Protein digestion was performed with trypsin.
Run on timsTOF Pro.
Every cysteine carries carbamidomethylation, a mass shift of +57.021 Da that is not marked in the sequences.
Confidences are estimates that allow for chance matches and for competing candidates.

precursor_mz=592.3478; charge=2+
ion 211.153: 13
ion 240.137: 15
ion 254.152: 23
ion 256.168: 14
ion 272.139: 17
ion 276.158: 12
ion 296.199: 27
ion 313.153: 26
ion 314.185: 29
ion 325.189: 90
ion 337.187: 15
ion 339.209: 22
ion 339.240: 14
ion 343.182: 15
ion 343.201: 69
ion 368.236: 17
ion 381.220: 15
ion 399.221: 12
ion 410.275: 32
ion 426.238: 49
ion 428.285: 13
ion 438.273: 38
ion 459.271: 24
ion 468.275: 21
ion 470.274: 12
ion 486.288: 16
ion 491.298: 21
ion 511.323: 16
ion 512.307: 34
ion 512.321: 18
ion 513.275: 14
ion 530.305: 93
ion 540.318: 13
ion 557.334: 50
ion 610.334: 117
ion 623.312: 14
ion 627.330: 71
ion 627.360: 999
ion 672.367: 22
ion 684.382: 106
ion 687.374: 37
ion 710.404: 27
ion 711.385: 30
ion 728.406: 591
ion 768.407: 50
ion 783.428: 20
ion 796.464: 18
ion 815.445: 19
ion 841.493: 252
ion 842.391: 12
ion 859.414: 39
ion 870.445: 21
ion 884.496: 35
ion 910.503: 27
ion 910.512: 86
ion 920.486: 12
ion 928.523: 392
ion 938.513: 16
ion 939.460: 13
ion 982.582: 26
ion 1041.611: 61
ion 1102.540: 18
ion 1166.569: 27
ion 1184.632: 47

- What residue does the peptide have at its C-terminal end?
  Arginine, written R.

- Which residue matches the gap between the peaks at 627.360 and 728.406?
  The peaks are 101.046 apart, matching threonine (T) with residue mass 101.048.

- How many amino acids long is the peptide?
  Its length is 12 residues.

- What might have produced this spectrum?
  1. AALSLTPAAVNR (high, 99%)

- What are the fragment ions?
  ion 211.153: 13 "?"
ion 240.137: 15 "internal-PAA"
ion 254.152: 23 "?"
ion 256.168: 14 "b3+"
ion 272.139: 17 "y2-NH3+"
ion 276.158: 12 "?"
ion 296.199: 27 "?"
ion 313.153: 26 "?"
ion 314.185: 29 "y6++"
ion 325.189: 90 "b4-H2O+"
ion 337.187: 15 "?"
ion 339.209: 22 "?"
ion 339.240: 14 "?"
ion 343.182: 15 "?"
ion 343.201: 69 "b4+"
ion 368.236: 17 "?"
ion 381.220: 15 "?"
ion 399.221: 12 "?"
ion 410.275: 32 "?"
ion 426.238: 49 "?"
ion 428.285: 13 "?"
ion 438.273: 38 "b5-H2O+"
ion 459.271: 24 "y4+"
ion 468.275: 21 "?"
ion 470.274: 12 "?"
ion 486.288: 16 "?"
ion 491.298: 21 "?"
ion 511.323: 16 "?"
ion 512.307: 34 "y10-H2O++"
ion 512.321: 18 "?"
ion 513.275: 14 "y5-NH3+"
ion 530.305: 93 "y5+"
ion 540.318: 13 "?"
ion 557.334: 50 "b6+"
ion 610.334: 117 "y6-NH3+"
ion 623.312: 14 "?"
ion 627.330: 71 "?"
ion 627.360: 999 "y6+"
ion 672.367: 22 "?"
ion 684.382: 106 "?"
ion 687.374: 37 "?"
ion 710.404: 27 "y7-H2O+"
ion 711.385: 30 "y7-NH3+"
ion 728.406: 591 "y7+"
ion 768.407: 50 "?"
ion 783.428: 20 "?"
ion 796.464: 18 "b9+"
ion 815.445: 19 "?"
ion 841.493: 252 "y8+"
ion 842.391: 12 "?"
ion 859.414: 39 "?"
ion 870.445: 21 "?"
ion 884.496: 35 "?"
ion 910.503: 27 "?"
ion 910.512: 86 "y9-H2O+"
ion 920.486: 12 "?"
ion 928.523: 392 "y9+"
ion 938.513: 16 "?"
ion 939.460: 13 "?"
ion 982.582: 26 "?"
ion 1041.611: 61 "y10+"
ion 1102.540: 18 "?"
ion 1166.569: 27 "?"
ion 1184.632: 47 "?"